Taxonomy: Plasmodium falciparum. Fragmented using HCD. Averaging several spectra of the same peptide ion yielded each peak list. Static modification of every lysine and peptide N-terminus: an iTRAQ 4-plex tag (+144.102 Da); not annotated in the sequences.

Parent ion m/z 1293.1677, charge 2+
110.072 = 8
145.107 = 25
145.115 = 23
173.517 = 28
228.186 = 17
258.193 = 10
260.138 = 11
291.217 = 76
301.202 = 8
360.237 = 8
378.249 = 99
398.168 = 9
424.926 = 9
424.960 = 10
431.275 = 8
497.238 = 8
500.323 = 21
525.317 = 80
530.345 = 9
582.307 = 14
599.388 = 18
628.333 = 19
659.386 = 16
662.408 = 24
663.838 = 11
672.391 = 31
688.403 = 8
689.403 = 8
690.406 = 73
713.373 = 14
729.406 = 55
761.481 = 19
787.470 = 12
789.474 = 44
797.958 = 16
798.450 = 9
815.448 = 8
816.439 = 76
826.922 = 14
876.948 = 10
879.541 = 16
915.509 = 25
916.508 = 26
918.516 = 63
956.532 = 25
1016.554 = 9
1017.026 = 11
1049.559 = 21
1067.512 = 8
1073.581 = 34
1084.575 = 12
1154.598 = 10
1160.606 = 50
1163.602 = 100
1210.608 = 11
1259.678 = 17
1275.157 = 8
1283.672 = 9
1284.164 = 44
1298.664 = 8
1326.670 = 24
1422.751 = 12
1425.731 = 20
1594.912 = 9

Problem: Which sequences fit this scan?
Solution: DGTKVEMNYVSGTVSGFFSK, confident, 99%

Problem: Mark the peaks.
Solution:
291.217 → y1 +K
378.249 → y2 +S
525.317 → y3 +F
672.391 → y4 +F
729.406 → y5 +G
816.439 → y6 +S
915.509 → y7 +V
1016.554 → y8 +T
1073.581 → y9 +G
1160.606 → y10 +S
1259.678 → y11 +V
1422.751 → y12 +Y
1084.575 → y17 2+
260.138 → b1 +D
690.406 → b4 +GTK
789.474 → b5 +V
918.516 → b6 +E
1049.559 → b7 +M
1163.602 → b8 +N
1326.670 → b9 +Y
1425.731 → b10 +V
713.373 → b10 2+
360.237 → y2-H2O
1154.598 → y19-H2O 2+
826.922 → b13-H2O 2+
876.948 → b14-NH3 2+
662.408 → a4
761.481 → a5
1298.664 → a9
1284.164 → precursor-H2O 2+
431.275 → int. GTK
530.345 → int. GTKV
145.107 → whole tag
916.508 → y7 iso1

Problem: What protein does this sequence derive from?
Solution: Plasmepsin I (PMI, Q7KQM4), residues 192 to 211; the same sequence is also encoded elsewhere (other genes: 1).

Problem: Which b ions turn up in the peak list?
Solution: b1, b4, b5, b6, b7, b8, b9 and b10.

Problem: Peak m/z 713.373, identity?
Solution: The ion b10 2+ accounts for m/z 713.373: the first 10 residues (DGTKVEMNYV), charge 2+.

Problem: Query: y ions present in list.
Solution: y1, y2, y3, y4, y5, y6, y7, y8, y9, y10, y11, y12 and y17.